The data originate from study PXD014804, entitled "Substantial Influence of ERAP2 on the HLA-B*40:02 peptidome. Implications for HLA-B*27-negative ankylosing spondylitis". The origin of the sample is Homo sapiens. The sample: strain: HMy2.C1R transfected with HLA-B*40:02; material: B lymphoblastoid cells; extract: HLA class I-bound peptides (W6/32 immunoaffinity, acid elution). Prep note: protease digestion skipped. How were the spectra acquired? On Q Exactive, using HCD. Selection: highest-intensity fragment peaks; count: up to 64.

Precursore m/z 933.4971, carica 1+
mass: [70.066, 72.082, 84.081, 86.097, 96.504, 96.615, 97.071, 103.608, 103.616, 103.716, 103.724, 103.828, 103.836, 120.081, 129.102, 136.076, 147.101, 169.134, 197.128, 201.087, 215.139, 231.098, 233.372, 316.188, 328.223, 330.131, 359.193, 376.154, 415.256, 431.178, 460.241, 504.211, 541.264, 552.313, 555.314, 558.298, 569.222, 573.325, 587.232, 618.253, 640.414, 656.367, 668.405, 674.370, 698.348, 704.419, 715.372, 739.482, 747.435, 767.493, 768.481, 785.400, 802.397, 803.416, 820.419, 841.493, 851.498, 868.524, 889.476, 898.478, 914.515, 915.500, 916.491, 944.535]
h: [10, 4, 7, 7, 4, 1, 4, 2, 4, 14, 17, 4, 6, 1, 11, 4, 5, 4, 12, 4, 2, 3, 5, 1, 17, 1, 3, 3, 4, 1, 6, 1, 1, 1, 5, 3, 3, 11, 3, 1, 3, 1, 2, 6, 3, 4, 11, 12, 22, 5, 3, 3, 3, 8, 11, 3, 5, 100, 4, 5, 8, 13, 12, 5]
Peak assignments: 747.435 [y7] | 715.372 [b7] | 802.397 [b8 +S] | 541.264 [b6-H2O] | 698.348 [b7-NH3] | 915.500 [parent-H2O] | 916.491 [parent-NH3] | 86.097 [imm. L/I]
Rank 1: GESATLRSL, high, 90%
Molecular formula: C38H68N12O15; Error: -3.1 ppm; Matched intensity: 16%; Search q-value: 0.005; Protein's organism: Homo sapiens; Residues whose order the peaks leave open: G1-E2, S3-R7
Looks chimeric with: AEETSSPVI, charge 1, m/z 932.46; its peaks: 201.087 [b2] | 328.223 [y3] | 330.131 [b3] | 415.256 [y4] | 431.178 [b4]